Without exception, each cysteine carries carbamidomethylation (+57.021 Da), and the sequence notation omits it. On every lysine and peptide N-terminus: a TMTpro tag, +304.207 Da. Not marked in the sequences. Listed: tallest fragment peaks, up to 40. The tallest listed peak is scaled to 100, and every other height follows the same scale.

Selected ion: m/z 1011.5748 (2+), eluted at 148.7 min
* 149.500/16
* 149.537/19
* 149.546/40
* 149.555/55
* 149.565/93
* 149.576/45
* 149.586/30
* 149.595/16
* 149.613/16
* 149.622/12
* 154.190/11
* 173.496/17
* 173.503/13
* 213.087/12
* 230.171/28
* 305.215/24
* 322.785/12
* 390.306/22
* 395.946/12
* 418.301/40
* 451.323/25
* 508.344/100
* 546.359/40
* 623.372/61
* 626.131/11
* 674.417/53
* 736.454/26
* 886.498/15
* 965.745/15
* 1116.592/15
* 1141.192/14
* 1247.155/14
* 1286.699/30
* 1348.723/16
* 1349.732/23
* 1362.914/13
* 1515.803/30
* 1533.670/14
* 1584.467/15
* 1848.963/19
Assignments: y1 +K = 451.323 | y2 +G = 508.344 | y3 +N[+0.9840] = 623.372 | y4 +L = 736.454 | b1 +L = 418.301 | b2 +Q = 546.359 | b3 +Q = 674.417 | b5 +PD = 886.498 | b7 +TE = 1116.592 | b9 +AV = 1286.699 | a1 = 390.306 | internal PD = 213.087 | tag ion = 305.215
Candidate: LQQPDTEAVLN[+0.9840]GK
Reliability: near certain
PTMs: deamidation on N11 | Formula: C76[13C]14H150N18[15N]4O29 | Calculated monoisotopic mass: 2021.1290 Da | Error: +3.0 ppm | Measured neutral mass: 2021.135 Da | Stretches of unproven order: P4-D5, T6-E7, A8-V9

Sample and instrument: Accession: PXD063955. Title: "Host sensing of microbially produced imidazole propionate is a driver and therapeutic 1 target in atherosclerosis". Sampled organism(s): Mus musculus. Protein digestion was performed with trypsin. Tandem mass spectra were obtained on Orbitrap Fusion by means of HCD fragmentation.